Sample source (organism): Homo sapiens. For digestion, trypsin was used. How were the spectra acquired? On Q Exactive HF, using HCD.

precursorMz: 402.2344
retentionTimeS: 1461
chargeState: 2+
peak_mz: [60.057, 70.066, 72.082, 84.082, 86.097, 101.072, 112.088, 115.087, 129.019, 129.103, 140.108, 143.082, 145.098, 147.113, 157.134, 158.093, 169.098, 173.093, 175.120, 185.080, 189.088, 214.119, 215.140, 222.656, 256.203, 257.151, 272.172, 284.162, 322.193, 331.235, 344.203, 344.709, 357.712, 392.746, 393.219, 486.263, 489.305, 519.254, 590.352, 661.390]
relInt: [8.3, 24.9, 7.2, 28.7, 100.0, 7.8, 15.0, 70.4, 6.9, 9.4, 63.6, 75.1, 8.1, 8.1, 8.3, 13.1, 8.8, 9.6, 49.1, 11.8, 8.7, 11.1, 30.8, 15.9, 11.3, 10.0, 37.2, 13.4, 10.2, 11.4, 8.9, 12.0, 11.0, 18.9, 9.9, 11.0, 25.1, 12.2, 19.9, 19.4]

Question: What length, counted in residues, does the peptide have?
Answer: The peptide is 8 residues long.

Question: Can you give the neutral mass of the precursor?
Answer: 802.454 Da, which is the difference m/z − 1.00728 multiplied by 2.

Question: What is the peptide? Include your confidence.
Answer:
* AAATSAK[Propionyl]K [90%]

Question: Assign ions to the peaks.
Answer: {"K-17 immonium": 84.082, "a2": 115.087, "y1-18": 129.103, "b2": 143.082, "y1": 147.113, "b3": 214.119, "y6-18^2": 322.193, "y2": 331.235, "y7-18^2": 357.712, "y4": 489.305, "y5": 590.352, "y6": 661.390}